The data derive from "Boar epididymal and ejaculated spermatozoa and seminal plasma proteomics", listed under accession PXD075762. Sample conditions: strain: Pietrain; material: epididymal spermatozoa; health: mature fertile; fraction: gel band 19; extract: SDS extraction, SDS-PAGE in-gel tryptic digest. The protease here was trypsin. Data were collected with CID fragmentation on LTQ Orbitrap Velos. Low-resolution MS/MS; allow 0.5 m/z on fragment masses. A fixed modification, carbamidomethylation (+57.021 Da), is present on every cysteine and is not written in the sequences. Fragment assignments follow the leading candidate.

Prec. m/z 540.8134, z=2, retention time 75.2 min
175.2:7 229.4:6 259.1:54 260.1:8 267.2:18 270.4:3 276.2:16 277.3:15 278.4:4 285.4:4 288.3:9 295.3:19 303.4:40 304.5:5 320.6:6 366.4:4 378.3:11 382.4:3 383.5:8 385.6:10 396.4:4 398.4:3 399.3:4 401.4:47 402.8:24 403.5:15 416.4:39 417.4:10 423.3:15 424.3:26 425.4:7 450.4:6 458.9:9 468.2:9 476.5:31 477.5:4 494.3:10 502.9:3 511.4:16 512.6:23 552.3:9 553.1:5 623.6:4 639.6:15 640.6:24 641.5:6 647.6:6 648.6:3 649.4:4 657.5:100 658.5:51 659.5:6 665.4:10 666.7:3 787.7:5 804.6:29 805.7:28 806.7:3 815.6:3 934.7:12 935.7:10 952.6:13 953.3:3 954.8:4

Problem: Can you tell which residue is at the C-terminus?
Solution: Residue: lysine (K).

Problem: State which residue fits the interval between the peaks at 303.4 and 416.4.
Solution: The difference is 113.0, which corresponds to leucine or isoleucine (L/I), residue mass 113.1.

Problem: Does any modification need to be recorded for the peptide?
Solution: Yes, as follows: acetylation on the N-terminus.

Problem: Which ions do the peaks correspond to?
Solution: 303.4 [y2+], 416.4 [y3+], 657.5 [y5+], 804.6 [y6+], 402.8 [y6++], 476.5 [y7++], 424.3 [b3+], 552.3 [b4+], 665.4 [b5+], 398.4 [y3-H2O+], 399.3 [y3-NH3+], 640.6 [y5-NH3+], 259.1 [b2-H2O+], 396.4 [a3+], 934.7 [b7+ or y7-NH3+], 417.4 [y3+ isotope], 425.4 [b3+ isotope], 641.5 [y5-NH3+ isotope], 658.5 [y5+ isotope]

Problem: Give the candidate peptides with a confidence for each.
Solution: (ac)-SFFQLLRK, 99%

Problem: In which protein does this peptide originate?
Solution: Normal mucosa of esophagus-specific gene 1 protein (A0A8D1GCT8), residues 46 to 53 (other genes whose proteins hold it: 3).